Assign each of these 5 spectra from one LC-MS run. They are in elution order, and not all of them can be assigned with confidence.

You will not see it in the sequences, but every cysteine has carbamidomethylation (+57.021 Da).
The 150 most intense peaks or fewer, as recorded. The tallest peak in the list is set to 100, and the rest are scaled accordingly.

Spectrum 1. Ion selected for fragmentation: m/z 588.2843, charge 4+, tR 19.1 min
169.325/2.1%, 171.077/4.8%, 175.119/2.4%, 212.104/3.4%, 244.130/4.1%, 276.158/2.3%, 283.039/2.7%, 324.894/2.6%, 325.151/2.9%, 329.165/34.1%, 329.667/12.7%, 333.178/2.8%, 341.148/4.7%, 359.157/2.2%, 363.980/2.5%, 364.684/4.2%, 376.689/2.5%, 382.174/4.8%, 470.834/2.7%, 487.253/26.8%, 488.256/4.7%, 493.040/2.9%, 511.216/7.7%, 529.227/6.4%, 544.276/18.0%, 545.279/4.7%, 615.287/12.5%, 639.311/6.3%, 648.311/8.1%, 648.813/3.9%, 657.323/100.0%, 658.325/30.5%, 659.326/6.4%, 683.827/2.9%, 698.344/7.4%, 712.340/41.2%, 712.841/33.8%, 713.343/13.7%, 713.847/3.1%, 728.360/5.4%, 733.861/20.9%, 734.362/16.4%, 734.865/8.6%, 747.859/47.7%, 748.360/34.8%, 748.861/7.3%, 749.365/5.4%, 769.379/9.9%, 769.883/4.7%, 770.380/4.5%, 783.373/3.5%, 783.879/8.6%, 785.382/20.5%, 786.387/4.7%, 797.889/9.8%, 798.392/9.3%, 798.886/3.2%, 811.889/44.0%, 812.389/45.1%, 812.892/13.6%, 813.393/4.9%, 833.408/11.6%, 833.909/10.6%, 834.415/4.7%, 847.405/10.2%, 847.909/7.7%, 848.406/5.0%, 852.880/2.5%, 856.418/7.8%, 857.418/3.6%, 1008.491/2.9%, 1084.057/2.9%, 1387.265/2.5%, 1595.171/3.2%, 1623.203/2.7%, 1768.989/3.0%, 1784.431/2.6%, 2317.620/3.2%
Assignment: GGRGETGPAGRP[+15.9949]GEAGAAGAP[+15.9949]GPGGEK (0.40)
Marked peaks: 276.158 y2 | 333.178 y3 | 487.253 y5 | 244.130 y5 2+ | 544.276 y6 | 657.323 y7 | 329.165 y7 2+ | 728.360 y8 | 364.684 y8 2+ | 785.382 y9 | 856.418 y10 | 615.287 b7 | 712.340 b8 | 783.373 b9 | 648.311 b14 2+ | 683.827 b15 2+ | 747.859 b17 2+ | 811.889 b19 2+ | 847.405 b20 2+ | 639.311 y7-H2O | 171.077 P[+15.9949]G internal | 212.104 GPG internal | 325.151 P[+15.9949]GPG internal | 341.148 PGGE internal | 382.174 P[+15.9949]GPGG internal | 511.216 P[+15.9949]GPGGE internal | 329.667 y7 2+ isotope | 488.256 y5 isotope | 545.279 y6 isotope | 648.813 b14 2+ isotope | 658.325 y7 isotope | 659.326 y7 2nd isotope | 713.343 b8 isotope | 748.360 b17 2+ isotope | 748.861 b17 2+ 2nd isotope | 749.365 b17 2+ 3rd isotope | 786.387 y9 isotope | 812.389 b19 2+ isotope | 812.892 b19 2+ 2nd isotope | 813.393 b19 2+ 3rd isotope | 847.909 b20 2+ isotope | 848.406 b20 2+ 2nd isotope | 857.418 y10 isotope

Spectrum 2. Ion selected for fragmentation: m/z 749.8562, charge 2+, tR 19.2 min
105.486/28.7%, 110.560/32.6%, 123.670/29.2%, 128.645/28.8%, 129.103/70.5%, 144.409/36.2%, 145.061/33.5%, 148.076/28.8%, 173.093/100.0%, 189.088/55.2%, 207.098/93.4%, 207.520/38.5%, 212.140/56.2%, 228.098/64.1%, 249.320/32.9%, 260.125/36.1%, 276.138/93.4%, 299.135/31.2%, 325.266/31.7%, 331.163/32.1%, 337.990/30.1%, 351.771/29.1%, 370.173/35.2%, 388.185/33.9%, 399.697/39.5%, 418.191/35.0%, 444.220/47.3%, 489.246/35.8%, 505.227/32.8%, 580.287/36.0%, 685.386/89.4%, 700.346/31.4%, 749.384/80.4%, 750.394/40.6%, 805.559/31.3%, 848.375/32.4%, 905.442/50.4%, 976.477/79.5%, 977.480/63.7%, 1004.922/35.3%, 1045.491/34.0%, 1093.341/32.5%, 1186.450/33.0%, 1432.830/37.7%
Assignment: KM[+15.9949]PASTTTAASGTATS (0.85)
Marked peaks: 207.098 y2 | 276.138 b2 | 905.442 b9 | 976.477 b10 | 189.088 y2-H2O | 260.125 y3-H2O | 418.191 y5-H2O | 505.227 y6-H2O | 212.140 b2-CH4SO | 1045.491 b11-H2O | 331.163 TAAS internal | 977.480 b10 isotope

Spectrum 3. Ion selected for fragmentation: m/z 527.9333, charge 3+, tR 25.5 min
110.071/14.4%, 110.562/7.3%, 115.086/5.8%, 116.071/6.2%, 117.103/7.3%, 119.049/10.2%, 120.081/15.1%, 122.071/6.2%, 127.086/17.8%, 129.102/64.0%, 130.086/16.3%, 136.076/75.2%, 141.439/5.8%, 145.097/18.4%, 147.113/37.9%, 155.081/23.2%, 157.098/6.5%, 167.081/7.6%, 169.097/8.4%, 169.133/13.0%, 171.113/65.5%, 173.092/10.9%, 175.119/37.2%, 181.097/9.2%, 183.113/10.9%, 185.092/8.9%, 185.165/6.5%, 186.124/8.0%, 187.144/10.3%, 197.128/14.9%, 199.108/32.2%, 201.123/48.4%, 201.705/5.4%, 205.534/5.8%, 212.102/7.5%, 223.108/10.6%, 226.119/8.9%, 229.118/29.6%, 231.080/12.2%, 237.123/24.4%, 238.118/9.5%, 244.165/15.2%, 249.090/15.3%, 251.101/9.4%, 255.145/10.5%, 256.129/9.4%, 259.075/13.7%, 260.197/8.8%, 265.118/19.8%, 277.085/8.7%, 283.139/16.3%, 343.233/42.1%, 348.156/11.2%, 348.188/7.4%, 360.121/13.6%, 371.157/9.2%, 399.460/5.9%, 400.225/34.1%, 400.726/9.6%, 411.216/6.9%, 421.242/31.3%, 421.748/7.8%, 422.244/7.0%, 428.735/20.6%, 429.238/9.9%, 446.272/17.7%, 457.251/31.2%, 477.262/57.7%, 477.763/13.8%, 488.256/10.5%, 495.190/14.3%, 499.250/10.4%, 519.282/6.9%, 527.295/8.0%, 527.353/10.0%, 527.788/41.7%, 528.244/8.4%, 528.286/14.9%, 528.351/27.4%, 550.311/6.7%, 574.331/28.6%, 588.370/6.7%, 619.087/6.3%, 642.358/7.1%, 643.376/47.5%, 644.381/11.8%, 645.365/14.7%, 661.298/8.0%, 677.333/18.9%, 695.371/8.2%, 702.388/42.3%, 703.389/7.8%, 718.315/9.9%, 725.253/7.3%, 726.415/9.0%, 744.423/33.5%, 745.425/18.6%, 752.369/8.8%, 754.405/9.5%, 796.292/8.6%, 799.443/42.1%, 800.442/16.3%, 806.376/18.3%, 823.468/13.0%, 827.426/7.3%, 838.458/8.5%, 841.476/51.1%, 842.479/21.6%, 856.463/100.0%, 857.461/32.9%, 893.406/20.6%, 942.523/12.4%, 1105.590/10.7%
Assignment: VEM[+15.9949]TYTPTN[+0.9840]GKPVK (0.95)
Marked peaks: 147.113 y1 | 343.233 y3 | 643.376 y6 | 744.423 y7 | 841.476 y8 | 421.242 y8 2+ | 942.523 y9 | 1105.590 y10 | 677.333 y12 2+ | 229.118 b2 | 129.102 y1-H2O | 130.086 y1-NH3 | 726.415 y7-H2O | 823.468 y8-H2O | 201.123 a2 | 348.156 a3 | 371.157 PTN[+0.9840]G internal | 499.250 PTN[+0.9840]GK internal | 136.076 Imm-Y | 421.748 y8 2+ isotope | 644.381 y6 isotope | 745.425 y7 isotope | 842.479 y8 isotope

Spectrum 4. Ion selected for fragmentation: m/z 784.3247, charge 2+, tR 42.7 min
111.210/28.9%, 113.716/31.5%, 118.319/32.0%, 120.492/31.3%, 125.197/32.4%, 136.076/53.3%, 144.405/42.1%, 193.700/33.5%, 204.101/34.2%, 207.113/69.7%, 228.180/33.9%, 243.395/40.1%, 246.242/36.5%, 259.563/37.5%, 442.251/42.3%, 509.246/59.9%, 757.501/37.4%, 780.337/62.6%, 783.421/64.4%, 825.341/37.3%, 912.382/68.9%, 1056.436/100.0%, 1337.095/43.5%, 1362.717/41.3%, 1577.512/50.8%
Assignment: SFGGYGSSSNN[+0.9840]GGYGR (0.85)
Marked peaks: 509.246 y5 | 825.341 y8 | 912.382 y9 | 1056.436 y11 | 207.113 a2 | 136.076 Imm-Y

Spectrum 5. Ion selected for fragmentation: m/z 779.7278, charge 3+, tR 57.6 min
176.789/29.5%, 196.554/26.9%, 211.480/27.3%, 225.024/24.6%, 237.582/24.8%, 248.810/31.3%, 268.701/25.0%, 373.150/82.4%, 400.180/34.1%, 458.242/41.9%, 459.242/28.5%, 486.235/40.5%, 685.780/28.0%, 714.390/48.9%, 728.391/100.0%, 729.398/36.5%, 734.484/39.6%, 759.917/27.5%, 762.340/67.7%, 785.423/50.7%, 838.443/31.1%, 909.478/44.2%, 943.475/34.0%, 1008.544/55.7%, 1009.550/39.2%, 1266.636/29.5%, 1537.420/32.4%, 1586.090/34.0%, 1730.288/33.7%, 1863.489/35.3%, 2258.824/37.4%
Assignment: DAPALRDVAVEEQSQPSQATPK (0.90)
Marked peaks: 728.391 y7 | 943.475 y9 | 838.443 b8 | 909.478 b9 | 1008.544 b10 | 1266.636 b12 | 400.180 SQPS internal | 729.398 y7 isotope | 1009.550 b10 isotope

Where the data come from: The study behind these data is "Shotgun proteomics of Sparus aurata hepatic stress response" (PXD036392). This sample is of Sparus aurata origin. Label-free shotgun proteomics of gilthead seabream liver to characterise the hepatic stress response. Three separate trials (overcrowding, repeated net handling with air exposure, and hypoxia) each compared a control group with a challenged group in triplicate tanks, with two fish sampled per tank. Conditions of this sample: material: liver; trial: overcrowding; time: 54 days. Proteolysis was carried out with trypsin. Source instrument: Q Exactive.